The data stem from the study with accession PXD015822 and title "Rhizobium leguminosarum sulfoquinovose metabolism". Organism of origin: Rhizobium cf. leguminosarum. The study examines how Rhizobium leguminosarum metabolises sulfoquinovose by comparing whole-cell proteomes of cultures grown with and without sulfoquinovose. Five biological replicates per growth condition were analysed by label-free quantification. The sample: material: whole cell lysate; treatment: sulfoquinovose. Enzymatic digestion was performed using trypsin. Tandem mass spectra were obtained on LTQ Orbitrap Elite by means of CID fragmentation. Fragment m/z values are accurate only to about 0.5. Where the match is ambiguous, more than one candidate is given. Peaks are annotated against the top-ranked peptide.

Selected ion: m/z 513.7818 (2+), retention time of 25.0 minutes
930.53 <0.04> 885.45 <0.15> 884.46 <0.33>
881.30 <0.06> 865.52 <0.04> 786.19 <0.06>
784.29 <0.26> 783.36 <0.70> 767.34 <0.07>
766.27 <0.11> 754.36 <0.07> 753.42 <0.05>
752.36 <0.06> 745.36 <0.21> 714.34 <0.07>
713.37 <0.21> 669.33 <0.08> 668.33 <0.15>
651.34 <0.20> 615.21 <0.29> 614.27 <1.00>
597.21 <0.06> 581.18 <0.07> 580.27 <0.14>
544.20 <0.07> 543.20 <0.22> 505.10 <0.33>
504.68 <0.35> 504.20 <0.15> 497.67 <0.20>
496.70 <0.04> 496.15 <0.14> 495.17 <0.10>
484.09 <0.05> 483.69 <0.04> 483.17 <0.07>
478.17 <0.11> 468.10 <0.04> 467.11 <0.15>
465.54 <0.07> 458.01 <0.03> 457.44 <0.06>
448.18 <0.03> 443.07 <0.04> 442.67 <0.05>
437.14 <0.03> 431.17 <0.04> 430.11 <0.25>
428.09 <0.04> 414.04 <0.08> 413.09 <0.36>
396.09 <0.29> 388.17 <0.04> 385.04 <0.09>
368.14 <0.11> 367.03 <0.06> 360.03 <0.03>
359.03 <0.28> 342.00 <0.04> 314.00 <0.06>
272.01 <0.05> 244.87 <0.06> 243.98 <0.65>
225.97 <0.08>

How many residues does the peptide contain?
The peptide is 11 residues long.

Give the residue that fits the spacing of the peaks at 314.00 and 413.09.
The residue matching the gap of 99.09 is valine (V), residue mass 99.07.

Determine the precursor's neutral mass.
It comes to 1025.549 Da, via (m/z − 1.00728) × 2.

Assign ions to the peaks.
y2 +PK (243.98); y3 +D (359.03); y4 +A (430.11); y5 +L (543.20); y6 +A (614.27); y7 +V (713.37); y9 +GN (884.46); y9²⁺ (442.67); y10²⁺ +A (478.17); b4 (314.00); b5 +V (413.09); b8 +ALA (668.33); b9 +D (783.36); y2-H2O (225.97); y3-NH3 (342.00); b5-NH3 (396.09); b6-NH3 (467.11); b7-NH3 (580.27); b8-NH3 (651.34); b9-NH3 (766.27); precursor-H2O²⁺ (504.68); y3 iso1 (360.03); b5 iso1 (414.04); y4 iso1 (431.17); b6-NH3 iso1 (468.10); y5 iso1 (544.20); b7-NH3 iso1 (581.18); y6 iso1 (615.21); b8 iso1 (669.33); y7 iso1 (714.34); b9-NH3 iso1 (767.34); b9 iso1 (784.29); y9 iso1 (885.45)

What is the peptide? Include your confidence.
AAGNVALADPK
Chance of being right: 0.99